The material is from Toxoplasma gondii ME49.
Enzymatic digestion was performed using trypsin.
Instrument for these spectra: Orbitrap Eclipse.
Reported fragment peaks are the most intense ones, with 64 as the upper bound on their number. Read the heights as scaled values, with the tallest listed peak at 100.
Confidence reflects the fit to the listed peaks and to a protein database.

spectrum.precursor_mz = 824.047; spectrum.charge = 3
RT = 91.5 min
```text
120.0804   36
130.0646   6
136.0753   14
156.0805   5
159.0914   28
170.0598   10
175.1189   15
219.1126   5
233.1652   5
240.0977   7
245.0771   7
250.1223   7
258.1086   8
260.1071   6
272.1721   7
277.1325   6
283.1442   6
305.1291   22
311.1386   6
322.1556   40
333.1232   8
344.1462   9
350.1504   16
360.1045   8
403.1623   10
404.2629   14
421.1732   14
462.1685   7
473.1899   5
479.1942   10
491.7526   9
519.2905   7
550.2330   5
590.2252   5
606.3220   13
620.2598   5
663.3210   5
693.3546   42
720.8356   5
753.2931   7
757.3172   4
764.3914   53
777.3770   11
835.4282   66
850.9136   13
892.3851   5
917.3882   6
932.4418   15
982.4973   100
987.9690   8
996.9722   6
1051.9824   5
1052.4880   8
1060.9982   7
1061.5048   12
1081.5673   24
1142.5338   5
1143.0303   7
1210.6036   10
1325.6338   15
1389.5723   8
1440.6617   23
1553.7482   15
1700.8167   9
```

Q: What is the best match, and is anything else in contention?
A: WYEQYFLDDEVFAASSDTKR (confidence 99%)

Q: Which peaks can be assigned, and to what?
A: 120.0804 immonium F, 136.0753 immonium Y, 159.0914 immonium W, 175.1189 y1, 219.1126 int FA, 240.0977 int EQ-H2O, 245.0771 int DE, 258.1086 int EQ, 283.1442 int YF-CO, 311.1386 int YF, 322.1556 a2, 344.1462 int LDD, 350.1504 b2, 360.1045 int DDE, 403.1623 int YEQ-H2O, 404.2629 y3, 421.1732 int YEQ, 473.1899 int LDDE, 479.1942 b3, 491.7526 y9++, 519.2905 y4, 590.2252 b4-NH3, 606.3220 y5, 663.3210 y12++, 693.3546 y6, 720.8356 y13++, 753.2931 b5-NH3, 764.3914 y7, 777.3770 y14++, 835.4282 y8, 850.9136 y15++, 917.3882 b6, 932.4418 y16++, 982.4973 y9, 987.9690 y17-NH3++, 1051.9824 y18-H2O++, 1052.4880 y18-NH3++, 1060.9982 y18++, 1061.5048 y18++ iso1, 1081.5673 y10, 1142.5338 y19++, 1143.0303 y19++ iso1, 1210.6036 y11, 1325.6338 y12, 1389.5723 b10, 1440.6617 y13, 1553.7482 y14, 1700.8167 y15

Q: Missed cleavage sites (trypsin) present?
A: Count: 1. Location: after K19.